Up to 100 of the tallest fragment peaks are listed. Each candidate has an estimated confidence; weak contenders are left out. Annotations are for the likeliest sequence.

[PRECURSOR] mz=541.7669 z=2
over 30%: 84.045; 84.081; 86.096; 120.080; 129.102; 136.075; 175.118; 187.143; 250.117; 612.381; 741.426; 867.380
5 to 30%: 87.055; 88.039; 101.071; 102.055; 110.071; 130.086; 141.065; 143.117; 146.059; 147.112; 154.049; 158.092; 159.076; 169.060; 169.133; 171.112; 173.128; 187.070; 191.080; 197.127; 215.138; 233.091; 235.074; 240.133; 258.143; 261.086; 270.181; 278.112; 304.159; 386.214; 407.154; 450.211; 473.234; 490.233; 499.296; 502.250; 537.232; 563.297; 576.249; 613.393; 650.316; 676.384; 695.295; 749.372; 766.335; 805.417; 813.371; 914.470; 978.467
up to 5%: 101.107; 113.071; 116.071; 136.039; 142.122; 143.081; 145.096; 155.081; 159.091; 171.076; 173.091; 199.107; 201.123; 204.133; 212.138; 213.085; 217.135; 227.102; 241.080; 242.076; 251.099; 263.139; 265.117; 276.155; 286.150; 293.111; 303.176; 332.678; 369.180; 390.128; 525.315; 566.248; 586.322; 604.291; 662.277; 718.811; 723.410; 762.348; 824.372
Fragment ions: 175.118: y_1, 303.176: y_2, 450.211: y_3, 563.297: y_4, 676.384: y_5, 805.417: y_6, 278.112: b_2, 407.154: b_3, 158.092: y_1-NH3, 286.150: y_2-NH3, 386.214: y_3-CH4SO, 499.296: y_4-CH4SO, 612.381: y_5-CH4SO, 741.426: y_6-CH4SO, 261.086: b_2-NH3, 390.128: b_3-NH3, 762.348: b_6-H2O, 87.055: a_1, 250.117: a_2, 84.045: E-H2O immonium, 86.096: L/I immonium, 101.071: Q immonium, 102.055: E immonium, 136.075: Y immonium
Suggested sequence: NYEILM[Oxidation]QR
Probability: 99%
Alternative assignments: none
Modifications: oxidation on M6 | Calculated mass: 1081.5226 Da | Cleavages seen: 6 of 7 | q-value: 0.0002 | Precursor neutral mass: 1081.519 Da | Residues the ladder does not order: N1-Y2

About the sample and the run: The biological source of the sample is Mytilus edulis. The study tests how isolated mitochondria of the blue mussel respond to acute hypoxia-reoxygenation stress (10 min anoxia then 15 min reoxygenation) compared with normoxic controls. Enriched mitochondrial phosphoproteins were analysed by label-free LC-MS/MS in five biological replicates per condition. Recorded for this sample: material: digestive gland mitochondria; extract: phosphoprotein enrichment; treatment: normoxic control. For digestion, trypsin was used. Instrument for these spectra: Q Exactive.